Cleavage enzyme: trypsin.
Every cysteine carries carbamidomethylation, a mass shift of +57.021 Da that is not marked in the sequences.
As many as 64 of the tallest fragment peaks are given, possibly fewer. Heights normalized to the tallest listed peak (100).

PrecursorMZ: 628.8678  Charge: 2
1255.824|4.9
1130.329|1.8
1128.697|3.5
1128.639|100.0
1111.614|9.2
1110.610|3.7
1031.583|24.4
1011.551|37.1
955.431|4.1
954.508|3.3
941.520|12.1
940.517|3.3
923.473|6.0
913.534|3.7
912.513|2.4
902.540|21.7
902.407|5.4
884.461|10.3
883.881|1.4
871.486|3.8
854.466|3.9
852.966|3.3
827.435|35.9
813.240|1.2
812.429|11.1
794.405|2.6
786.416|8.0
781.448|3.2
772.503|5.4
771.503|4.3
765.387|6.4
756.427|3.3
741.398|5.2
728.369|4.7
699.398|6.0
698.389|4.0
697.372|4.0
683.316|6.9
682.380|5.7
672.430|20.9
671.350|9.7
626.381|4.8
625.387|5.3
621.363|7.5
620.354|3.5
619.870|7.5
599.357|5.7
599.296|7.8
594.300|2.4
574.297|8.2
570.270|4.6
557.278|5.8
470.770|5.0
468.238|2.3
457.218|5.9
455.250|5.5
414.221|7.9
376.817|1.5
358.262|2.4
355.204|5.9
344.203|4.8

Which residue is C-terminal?
Lysine (K).

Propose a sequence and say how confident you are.
KPEMVLELAVK
ID confidence: firm
Alternative assignments: n/a

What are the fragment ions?
y(6) = 672.430 | y(7) = 771.503 | y(8) = 902.540 | y(9) = 1031.583 | y(10) = 1128.639 | b(3) = 355.204 | b(6) = 698.389 | b(7) = 827.435 | b(7)++ = 414.221 | b(8) = 940.517 | b(8)++ = 470.770 | b(9) = 1011.551 | b(10) = 1110.610 | y(10)-NH3 = 1111.614 | p-H2O++ = 619.870 | p-NH3++ = 620.354 | int. MVL = 344.203

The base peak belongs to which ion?
m/z 1128.639 corresponds to y(10), i.e. the last 10 residues (PEMVLELAVK), charge 1+.

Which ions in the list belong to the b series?
b3, b6, b7, b8, b9 and b10.

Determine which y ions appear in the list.
y6, y7, y8, y9 and y10.